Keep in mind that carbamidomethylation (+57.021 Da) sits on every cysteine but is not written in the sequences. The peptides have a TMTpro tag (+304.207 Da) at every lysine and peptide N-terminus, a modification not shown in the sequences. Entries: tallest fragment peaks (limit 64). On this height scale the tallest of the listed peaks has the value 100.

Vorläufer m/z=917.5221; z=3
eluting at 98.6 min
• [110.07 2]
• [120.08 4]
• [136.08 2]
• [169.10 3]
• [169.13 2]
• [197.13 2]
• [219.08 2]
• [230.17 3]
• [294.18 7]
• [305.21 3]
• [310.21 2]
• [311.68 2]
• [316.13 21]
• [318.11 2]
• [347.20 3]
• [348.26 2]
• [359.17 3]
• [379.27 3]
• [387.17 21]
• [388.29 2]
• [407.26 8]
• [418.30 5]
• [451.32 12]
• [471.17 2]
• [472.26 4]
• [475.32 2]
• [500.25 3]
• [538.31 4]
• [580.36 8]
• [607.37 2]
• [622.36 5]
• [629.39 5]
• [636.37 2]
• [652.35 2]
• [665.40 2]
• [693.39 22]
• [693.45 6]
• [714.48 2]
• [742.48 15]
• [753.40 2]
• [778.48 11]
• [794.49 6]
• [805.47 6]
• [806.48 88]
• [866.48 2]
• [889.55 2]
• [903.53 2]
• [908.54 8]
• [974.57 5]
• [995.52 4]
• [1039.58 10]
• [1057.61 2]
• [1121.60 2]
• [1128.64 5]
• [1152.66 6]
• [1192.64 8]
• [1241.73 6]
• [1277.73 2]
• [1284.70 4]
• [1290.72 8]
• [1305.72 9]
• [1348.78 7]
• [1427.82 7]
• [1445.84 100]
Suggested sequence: IGM[Oxidation]AIPAM[Oxidation]AIPPVIMNTLEK
Estimated probability: 99%
Formula: C111[13C]14H214N24[15N]4O33S3
Monoisotopic mass: 2749.5441 Da
Precursor error: +0.1 ppm
Intensity explained: 88%
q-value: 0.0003
Protein match: Sideroflexin-3 (Sfxn3, Q9JHY2)
Stretches of unproven order: P12-V13
Matched peaks: 169.10 int. PA | 169.13 int. PV-CO | 197.13 int. PV | 219.08 int. M[Oxidation]A | 294.18 int. PPV | 305.21 tag ion | 310.21 int. PVI | 316.13 int. PAM[Oxidation] | 359.17 int. IMN | 387.17 int. PAM[Oxidation]A | 407.26 int. IPPV | 418.30 b1 | 451.32 y1 | 475.32 b2 | 500.25 int. PAM[Oxidation]AI | 538.31 int. PPVIM | 580.36 y2 | 622.36 b3 | 629.39 b4-CH4SO | 652.35 int. PPVIMN | 665.40 a4 | 693.39 b4 | 693.45 y3 | 742.48 b5-CH4SO | 778.48 a5 | 794.49 y4 | 806.48 b5 | 903.53 b6 | 908.54 y5 | 974.57 b7 | 1039.58 y6 | 1057.61 b8-CH4SO | 1121.60 b8 | 1128.64 b9-CH4SO | 1152.66 y7 | 1192.64 b9 | 1241.73 b10-CH4SO | 1277.73 a10 | 1305.72 b10 | 1348.78 y9 | 1427.82 y10-H2O | 1445.84 y10

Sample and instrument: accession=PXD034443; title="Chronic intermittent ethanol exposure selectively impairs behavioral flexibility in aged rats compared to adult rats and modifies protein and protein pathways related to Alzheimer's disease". Sampled organism(s): Rattus norvegicus. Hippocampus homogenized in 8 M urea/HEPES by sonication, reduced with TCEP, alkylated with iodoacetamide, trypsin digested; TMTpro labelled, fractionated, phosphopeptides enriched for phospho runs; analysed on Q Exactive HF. Conditions of this sample: material: hippocampus; time: young adult (8 weeks old at start); tmt mix: ethanol gavage and water gavage rats; fraction: 15. Protein digestion was performed with trypsin. What were the spectra measured on? Q Exactive HF.